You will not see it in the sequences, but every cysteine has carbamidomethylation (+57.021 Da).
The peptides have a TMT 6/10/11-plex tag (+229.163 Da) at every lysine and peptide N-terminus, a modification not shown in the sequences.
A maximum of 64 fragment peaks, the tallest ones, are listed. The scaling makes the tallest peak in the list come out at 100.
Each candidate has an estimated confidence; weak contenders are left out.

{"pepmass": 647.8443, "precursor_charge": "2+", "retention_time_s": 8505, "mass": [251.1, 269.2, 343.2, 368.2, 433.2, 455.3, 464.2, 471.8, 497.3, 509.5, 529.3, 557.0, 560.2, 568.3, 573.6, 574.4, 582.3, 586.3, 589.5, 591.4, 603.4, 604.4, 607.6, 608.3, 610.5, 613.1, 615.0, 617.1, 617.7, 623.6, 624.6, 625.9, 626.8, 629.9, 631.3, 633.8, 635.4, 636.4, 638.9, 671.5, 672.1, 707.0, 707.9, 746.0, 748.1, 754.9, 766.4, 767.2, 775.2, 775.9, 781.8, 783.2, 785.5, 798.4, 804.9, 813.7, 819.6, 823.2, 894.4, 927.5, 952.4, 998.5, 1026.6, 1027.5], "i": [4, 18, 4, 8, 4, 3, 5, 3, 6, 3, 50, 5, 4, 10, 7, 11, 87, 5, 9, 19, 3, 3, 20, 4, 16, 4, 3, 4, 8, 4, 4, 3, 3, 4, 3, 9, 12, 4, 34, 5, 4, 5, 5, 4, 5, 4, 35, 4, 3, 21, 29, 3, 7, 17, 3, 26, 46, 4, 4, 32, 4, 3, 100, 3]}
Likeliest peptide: LADGPDEVHL
ID confidence: firm, 99%
PTMs: only the fixed ones; Precursor error: -2.1 ppm; Bonds covered: 7 of 9; Taxon: Rattus norvegicus; Observed mass: 1293.674 Da; Peptide ends: one end was not made by the enzyme; Order not shown by the fragments: A2-D3, P5-D6
Fragment matches: 269.2 (y2), 343.2 (b1), 368.2 (y3), 497.3 (y4), 529.3 (b3), 568.3 (b4-H2O), 582.3 (b9 2+), 586.3 (b4), 638.9 (parent-H2O 2+), 766.4 (y7), 767.2 (y7 13C), 798.4 (b6), 927.5 (b7), 952.4 (y9), 998.5 (a8), 1026.6 (b8), 1027.5 (b8 13C)

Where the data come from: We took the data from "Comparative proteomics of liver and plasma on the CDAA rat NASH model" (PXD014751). The origin of the sample is Rattus norvegicus. The enzyme used for digestion was trypsin. Spectra from Orbitrap Fusion Lumos, fragmentation method CID. Fragment masses are of low resolution, good to about 0.5 m/z.